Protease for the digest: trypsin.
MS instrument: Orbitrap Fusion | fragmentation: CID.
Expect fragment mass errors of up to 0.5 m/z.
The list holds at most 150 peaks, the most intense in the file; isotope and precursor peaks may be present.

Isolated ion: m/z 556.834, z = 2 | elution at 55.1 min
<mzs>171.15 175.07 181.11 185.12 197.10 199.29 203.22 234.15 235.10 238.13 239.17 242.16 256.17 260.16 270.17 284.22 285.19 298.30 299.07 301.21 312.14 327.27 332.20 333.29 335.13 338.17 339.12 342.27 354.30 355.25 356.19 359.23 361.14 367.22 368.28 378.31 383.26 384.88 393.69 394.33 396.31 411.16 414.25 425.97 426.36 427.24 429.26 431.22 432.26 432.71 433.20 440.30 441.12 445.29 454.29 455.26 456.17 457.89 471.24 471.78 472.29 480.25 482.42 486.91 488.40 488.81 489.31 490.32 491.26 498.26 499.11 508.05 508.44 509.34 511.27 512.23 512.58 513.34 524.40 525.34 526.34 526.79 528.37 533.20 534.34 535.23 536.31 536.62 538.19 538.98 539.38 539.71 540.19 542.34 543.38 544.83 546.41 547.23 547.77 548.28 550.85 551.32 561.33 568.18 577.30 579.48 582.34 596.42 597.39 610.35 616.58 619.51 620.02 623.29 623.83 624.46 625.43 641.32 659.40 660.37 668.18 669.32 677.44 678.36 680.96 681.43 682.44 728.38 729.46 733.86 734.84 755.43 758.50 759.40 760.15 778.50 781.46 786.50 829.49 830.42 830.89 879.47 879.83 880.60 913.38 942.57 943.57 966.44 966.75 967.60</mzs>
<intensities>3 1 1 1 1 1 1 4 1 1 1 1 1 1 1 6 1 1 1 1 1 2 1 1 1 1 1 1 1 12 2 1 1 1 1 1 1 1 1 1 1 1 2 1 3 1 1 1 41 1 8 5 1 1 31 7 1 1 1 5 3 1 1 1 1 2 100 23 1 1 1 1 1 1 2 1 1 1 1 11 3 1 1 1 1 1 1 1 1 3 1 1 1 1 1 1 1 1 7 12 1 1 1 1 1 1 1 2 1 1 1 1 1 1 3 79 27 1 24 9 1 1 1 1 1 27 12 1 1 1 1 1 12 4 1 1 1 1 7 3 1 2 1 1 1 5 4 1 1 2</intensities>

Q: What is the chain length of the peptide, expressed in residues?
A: Residues: 12.

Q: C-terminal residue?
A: That is lysine (K).

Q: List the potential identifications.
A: {"AVLAVVAGPTSK": 0.99}

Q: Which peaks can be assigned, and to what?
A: [(489.31, "y5"), (624.46, "b7"), (432.26, "y4"), (454.29, "b5"), (625.43, "b7+i"), (681.43, "b8"), (659.40, "y7"), (490.32, "y5+i"), (355.25, "b4"), (682.44, "b8+i"), (758.50, "y8"), (525.34, "a6"), (660.37, "y7+i"), (455.26, "b5+i"), (547.77, "p-H2O²⁺"), (829.49, "y9"), (284.22, "b3"), (942.57, "y10"), (471.78, "y10²⁺"), (234.15, "y2"), (759.40, "y8+i"), (943.57, "y10+i"), (426.36, "a5"), (830.42, "y9+i"), (171.15, "b2"), (472.29, "y5-NH3"), (327.27, "a4"), (596.42, "a7"), (356.19, "b4+i"), (414.25, "y4-H2O")]